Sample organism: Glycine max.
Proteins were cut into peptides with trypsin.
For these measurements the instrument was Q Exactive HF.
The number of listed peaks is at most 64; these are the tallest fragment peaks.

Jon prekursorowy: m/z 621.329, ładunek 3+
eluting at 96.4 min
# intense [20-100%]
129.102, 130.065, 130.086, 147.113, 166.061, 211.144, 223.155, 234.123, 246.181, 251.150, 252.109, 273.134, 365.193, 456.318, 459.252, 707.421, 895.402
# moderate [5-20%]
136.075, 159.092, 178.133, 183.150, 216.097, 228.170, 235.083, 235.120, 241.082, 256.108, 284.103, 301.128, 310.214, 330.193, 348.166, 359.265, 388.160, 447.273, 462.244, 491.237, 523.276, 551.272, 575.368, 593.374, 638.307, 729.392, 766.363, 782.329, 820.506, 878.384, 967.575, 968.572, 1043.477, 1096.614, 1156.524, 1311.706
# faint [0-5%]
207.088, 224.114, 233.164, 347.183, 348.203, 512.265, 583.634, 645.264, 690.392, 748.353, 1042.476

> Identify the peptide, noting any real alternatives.
LHNWSQEFLNHPIVK (confident)

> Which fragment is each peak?
129.102 → y1-H2O
130.086 → y1-NH3
147.113 → y1
159.092 → imm W
183.150 → int(PI-CO)
211.144 → int(PI)
216.097 → int(SQ)
223.155 → a2
224.114 → int(HN-CO)
228.170 → y2-H2O
235.120 → int(HP)
246.181 → y2
251.150 → b2
252.109 → int(HN)
273.134 → int(NW-CO)
301.128 → int(NW)
310.214 → int(PIV)
347.183 → b3-H2O
348.166 → b3-NH3
348.203 → int(HPI)
359.265 → y3
365.193 → b3
388.160 → int(NWS)
447.273 → int(HPIV)
456.318 → y4
462.244 → int(LNHP)
512.265 → int(FLNH)
523.276 → a4
551.272 → b4
583.634 → y14^3
593.374 → y5
638.307 → b5
690.392 → y6-NH3
707.421 → y6
748.353 → b6-H2O
766.363 → b6
820.506 → y7
878.384 → b7-NH3
895.402 → b7
967.575 → y8
968.572 → y8 13C
1042.476 → b8
1096.614 → y9
1311.706 → y11